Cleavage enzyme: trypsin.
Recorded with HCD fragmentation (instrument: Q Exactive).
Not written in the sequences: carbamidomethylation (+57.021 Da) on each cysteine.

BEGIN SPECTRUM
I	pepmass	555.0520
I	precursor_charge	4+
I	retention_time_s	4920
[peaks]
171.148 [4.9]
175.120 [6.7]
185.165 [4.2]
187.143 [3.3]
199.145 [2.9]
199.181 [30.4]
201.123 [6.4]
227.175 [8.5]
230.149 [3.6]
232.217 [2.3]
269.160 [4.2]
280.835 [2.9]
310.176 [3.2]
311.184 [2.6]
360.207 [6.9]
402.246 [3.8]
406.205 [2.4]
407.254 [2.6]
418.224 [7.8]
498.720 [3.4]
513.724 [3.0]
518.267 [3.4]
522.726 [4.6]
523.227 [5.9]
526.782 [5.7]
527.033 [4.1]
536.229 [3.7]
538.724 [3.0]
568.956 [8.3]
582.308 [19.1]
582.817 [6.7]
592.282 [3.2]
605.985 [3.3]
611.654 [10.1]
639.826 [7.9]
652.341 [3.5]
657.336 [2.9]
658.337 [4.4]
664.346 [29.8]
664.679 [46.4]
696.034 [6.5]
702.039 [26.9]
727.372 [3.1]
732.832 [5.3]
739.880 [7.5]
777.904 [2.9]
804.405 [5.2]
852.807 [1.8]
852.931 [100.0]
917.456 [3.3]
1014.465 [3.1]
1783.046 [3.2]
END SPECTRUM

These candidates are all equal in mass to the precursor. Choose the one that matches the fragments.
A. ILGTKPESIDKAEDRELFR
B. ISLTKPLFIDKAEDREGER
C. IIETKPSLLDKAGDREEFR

The answer is A. For the b and y ions, the match counts are 13 for A, 3 for B and 4 for C.

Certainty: near certain, 99%
Peak labels:
175.120 y1
199.181 a2
201.123 int. SI
227.175 b2
230.149 int. TK
418.224 y6++
518.267 y8++
526.782 y18++++
527.033 y18++++ isotope
568.956 y14+++
582.308 y9++
611.654 y15+++
639.826 y10++
664.346 y17+++
664.679 y17+++ isotope
702.039 y18+++
739.880 y12++
804.405 y13++
852.931 y14++